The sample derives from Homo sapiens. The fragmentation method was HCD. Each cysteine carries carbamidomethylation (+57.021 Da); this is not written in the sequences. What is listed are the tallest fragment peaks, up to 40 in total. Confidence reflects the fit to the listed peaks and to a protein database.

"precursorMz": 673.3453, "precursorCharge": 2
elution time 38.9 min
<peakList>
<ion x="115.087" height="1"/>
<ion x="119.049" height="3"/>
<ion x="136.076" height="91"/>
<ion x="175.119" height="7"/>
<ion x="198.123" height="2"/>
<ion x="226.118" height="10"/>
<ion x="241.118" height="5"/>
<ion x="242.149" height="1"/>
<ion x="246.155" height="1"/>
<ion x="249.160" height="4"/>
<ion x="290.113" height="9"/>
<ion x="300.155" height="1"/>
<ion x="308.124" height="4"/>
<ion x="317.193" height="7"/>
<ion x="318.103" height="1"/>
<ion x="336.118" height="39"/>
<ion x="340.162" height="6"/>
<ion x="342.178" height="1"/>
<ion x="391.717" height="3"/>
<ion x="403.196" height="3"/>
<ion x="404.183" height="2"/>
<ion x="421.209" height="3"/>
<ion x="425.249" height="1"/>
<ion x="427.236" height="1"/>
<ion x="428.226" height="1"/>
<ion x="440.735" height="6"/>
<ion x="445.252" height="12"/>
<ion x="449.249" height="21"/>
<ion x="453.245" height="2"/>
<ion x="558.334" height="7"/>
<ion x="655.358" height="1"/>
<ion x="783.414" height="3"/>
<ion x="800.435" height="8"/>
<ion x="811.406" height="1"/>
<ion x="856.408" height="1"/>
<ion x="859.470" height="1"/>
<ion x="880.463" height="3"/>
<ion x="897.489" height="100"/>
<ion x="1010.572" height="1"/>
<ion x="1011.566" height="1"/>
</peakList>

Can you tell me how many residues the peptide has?
Peptide length = 12 residues.

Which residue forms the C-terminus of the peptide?
That is arginine (R).

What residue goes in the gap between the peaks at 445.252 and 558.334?
Subtraction gives 113.082, which matches the residue mass of leucine or isoleucine (L/I) (113.084).

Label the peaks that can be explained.
y1 +R 175.119, y2 +A 246.155, y3 +A 317.193, y4 +Q 445.252, y5 +I 558.334, y7 +QN 800.435, y8 +P 897.489, y8^2 449.249, y9 +L 1010.572, b3 +GDY 336.118, y4-NH3 428.226, y6-NH3 655.358, y7-NH3 783.414, y8-NH3 880.463, y8-NH3^2 440.735, a3 308.124, int PQ-CO 198.123, int PQ 226.118, int IQ 242.149, int PQN 340.162, int LPQN 453.245, immonium Y 136.076

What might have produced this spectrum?
GDYLPQNIQAAR (confidence 99%)

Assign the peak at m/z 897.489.
m/z 897.489: y8, the last 8 residues (PQNIQAAR), charge 1+.

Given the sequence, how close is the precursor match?
Compared with the calculated m/z (673.3466), the error amounts to -1.9 ppm.